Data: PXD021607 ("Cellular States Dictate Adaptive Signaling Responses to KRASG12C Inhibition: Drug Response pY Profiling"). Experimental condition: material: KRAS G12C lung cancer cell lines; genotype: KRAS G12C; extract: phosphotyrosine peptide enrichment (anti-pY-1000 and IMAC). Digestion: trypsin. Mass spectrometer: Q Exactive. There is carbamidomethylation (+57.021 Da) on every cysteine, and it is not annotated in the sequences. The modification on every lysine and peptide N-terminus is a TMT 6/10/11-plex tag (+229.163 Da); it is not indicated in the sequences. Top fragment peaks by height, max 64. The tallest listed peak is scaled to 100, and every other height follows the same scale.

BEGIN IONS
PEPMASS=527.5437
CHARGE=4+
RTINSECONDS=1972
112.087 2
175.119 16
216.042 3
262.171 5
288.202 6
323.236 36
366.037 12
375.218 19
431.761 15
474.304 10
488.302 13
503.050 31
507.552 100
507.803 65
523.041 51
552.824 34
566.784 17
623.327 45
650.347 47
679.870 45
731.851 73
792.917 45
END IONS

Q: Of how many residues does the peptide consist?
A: Its length is 12 residues.

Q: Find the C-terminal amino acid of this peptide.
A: Residue: arginine (R).

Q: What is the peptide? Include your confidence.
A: HRPELIEY(ph)DKLR
Confidence: high, 99%

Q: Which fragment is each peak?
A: 112.09: immonium R-NH3, 175.12: y1+, 216.04: immonium Y(ph), 262.17: b2++, 288.20: y2+, 323.24: y3++, 375.22: b4++, 431.76: b5++, 488.30: b6++, 503.05: precursor-H3PO4++++, 523.04: precursor-H2O++++, 552.82: b7++, 566.78: y6++, 623.33: y7++, 679.87: y8++, 731.85: b9++, 792.92: y10++

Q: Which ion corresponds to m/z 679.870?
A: m/z 679.870, ion y8++, the last 8 residues (LIEYDKLR), charge 2+.